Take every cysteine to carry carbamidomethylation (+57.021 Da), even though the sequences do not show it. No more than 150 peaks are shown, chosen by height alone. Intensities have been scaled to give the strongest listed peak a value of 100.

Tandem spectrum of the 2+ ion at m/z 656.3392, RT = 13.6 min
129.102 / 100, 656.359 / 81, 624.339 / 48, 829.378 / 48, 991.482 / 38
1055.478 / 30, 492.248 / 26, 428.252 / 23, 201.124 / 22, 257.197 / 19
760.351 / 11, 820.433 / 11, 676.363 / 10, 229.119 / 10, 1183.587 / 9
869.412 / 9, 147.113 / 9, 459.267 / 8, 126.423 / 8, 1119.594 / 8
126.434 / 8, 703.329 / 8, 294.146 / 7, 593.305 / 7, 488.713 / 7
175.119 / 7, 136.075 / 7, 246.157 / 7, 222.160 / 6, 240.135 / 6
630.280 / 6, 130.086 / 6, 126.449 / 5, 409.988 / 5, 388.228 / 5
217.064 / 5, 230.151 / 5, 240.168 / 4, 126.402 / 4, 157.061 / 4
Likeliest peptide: KKWEFTPTM(+15.99)K
Probability: 99%
Mods: oxidation on M9 | Monoisotopic mass: 1310.6693 Da | Error: -4.1 ppm | Backbone bonds with an ion: 7 of 9 | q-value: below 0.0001 | Neutral mass: 1310.664 Da | Order taken from the database: E4-F5, P7-T8
Ions assigned:
ion	m/z
y_1	147.113
y_2	294.146
y_4	492.248
y_5	593.305
y_7	869.412
y_8	1055.478
y_9	1183.587
b_2	257.197
b_6	820.433
y_1-H2O	129.102
y_1-NH3	130.086
y_2-CH4SO	230.151
y_4-CH4SO	428.252
y_6-CH4SO	676.363
y_8-CH4SO	991.482
b_2-NH3	240.168
precursor-CH4SO²⁺	624.339

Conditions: The sample was taken from Sordaria macrospora. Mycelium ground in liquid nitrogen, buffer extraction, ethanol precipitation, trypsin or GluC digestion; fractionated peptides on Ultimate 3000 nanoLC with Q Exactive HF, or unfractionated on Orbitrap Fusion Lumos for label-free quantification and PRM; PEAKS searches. Sample conditions: strain: R19027 (wild type); genotype: wild type; genome: PRJNA391581; material: mycelium; time: 7 days; medium: BMM liquid medium; method: trypsin digestion, pH 8. Proteolysis was carried out with trypsin.